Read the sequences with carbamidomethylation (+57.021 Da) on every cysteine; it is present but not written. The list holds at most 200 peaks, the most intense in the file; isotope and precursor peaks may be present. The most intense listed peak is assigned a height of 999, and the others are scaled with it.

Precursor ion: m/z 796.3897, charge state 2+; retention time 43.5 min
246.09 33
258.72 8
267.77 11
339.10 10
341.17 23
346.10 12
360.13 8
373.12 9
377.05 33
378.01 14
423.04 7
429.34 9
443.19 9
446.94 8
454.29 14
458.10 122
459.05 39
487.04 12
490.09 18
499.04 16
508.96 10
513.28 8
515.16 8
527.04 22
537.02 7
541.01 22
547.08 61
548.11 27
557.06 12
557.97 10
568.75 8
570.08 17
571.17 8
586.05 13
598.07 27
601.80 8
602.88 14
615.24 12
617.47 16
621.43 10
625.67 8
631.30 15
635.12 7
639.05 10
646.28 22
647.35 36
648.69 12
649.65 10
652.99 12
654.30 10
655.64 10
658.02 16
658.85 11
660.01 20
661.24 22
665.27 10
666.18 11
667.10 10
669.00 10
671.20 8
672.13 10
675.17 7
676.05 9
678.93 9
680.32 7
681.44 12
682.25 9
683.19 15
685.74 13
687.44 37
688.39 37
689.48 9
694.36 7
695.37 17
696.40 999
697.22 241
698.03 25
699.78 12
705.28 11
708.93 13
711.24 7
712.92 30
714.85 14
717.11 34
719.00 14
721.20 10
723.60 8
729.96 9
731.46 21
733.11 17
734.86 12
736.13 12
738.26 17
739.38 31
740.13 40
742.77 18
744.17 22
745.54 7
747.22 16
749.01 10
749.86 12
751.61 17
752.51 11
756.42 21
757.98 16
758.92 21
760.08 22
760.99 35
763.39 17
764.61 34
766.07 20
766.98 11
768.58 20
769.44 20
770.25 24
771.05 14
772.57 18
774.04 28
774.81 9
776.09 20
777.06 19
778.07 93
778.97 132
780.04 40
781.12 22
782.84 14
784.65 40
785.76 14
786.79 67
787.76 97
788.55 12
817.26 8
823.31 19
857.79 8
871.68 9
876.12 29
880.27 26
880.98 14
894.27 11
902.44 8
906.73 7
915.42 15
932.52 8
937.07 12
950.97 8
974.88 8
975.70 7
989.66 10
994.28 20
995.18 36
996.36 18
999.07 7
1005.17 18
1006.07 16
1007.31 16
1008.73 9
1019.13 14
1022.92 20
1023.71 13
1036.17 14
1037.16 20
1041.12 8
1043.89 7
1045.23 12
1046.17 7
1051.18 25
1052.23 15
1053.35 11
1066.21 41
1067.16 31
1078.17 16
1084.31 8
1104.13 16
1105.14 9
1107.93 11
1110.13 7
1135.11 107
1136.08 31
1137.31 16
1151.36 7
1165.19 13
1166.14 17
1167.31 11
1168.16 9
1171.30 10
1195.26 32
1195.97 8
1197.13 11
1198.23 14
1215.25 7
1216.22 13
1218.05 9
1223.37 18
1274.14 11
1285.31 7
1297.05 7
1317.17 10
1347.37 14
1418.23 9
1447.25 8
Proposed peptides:
- ISPQDNNYIGLSDR, almost certain
Modifications: none; Precursor mass error: +0.7 ppm; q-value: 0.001; Stretches of unproven order: I1-S2, P3-L11, S12-R14
Ions assigned: y3 at 377.05 | y12^2+ at 696.40

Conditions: Untargeted LC-MS runs of samples labelled Opuntia (prickly pear cactus), in two groups coded E and EndoR that were acquired on different occasions. Digestion enzyme: trypsin. Method used for fragmentation: CID. Fragment masses are of low resolution, good to about 0.5 m/z.